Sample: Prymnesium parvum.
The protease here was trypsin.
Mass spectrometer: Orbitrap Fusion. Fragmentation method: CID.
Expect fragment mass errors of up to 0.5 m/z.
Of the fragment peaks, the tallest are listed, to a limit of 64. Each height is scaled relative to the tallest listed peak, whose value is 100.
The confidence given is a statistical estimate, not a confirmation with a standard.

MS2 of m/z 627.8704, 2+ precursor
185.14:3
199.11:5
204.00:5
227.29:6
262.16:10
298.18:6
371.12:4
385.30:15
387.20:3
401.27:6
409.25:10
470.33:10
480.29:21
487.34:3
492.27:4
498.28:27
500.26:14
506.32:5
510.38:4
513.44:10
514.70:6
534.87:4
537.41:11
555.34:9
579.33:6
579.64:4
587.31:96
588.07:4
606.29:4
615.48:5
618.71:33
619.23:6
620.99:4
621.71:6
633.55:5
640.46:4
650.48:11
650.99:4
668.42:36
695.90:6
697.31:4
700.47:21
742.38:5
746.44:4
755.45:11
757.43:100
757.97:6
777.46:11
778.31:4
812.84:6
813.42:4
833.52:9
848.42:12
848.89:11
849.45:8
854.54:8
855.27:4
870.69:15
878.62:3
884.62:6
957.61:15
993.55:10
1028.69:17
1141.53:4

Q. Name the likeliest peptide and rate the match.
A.
#1 LLASLGLPLDSR (99%)

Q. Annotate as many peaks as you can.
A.
| m/z | ion |
|---|---|
| 262.16 | y2 |
| 587.31 | y5 |
| 700.47 | y6 |
| 757.43 | y7 |
| 870.69 | y8 |
| 957.61 | y9 |
| 1028.69 | y10 |
| 1141.53 | y11 |
| 227.29 | b2 |
| 298.18 | b3 |
| 385.30 | b4 |
| 498.28 | b5 |
| 555.34 | b6 |
| 668.42 | b7 |
| 878.62 | b9 |
| 993.55 | b10 |
| 480.29 | b5-18 |
| 537.41 | b6-18 |
| 650.48 | b7-18 |
| 199.11 | a2 |
| 470.33 | a5 |
| 640.46 | a7 |
| 618.71 | parent-18^2 |

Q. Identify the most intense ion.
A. Peak at m/z 757.43, assigned y7: the last 7 residues (GLPLDSR), charge 1+.

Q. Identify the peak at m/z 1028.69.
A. The peak at m/z 1028.69 is assigned to y10, which represents the last 10 residues (ASLGLPLDSR), charge 1+.